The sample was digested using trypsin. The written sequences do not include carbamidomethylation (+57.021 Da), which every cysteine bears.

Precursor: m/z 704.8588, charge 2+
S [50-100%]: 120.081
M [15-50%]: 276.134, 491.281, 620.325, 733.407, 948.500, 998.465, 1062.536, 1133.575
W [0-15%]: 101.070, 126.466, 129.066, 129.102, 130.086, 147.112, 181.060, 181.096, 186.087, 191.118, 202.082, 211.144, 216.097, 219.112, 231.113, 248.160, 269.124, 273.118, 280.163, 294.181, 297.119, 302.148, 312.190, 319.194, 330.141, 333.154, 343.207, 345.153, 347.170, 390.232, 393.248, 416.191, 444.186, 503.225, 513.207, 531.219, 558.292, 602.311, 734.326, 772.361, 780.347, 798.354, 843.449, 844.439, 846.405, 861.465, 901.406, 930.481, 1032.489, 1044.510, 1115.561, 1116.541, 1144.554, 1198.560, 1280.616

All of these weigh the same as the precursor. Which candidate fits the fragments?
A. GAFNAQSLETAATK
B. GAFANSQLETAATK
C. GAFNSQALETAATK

GAFANSQLETAATK, choice B.

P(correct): 0.99
Marked peaks: 101.070 a2, 120.081 immonium F, 129.066 b2, 129.102 y1-H2O, 130.086 y1-NH3, 147.112 y1, 186.087 int AN, 191.118 int AF-CO, 202.082 int NS, 216.097 int SQ, 219.112 int AF, 248.160 y2, 273.118 int ANS, 276.134 b3, 319.194 y3, 330.141 int NSQ, 333.154 int FAN, 347.170 b4, 390.232 y4, 444.186 b5-NH3, 491.281 y5, 531.219 b6-NH3, 558.292 y11-H2O++, 602.311 y6-H2O, 620.325 y6, 733.407 y7, 772.361 b8-NH3, 843.449 y8-H2O, 844.439 y8-NH3, 861.465 y8, 901.406 b9-NH3, 930.481 y9-H2O, 948.500 y9, 1062.536 y10, 1115.561 y11-H2O, 1116.541 y11-NH3, 1133.575 y11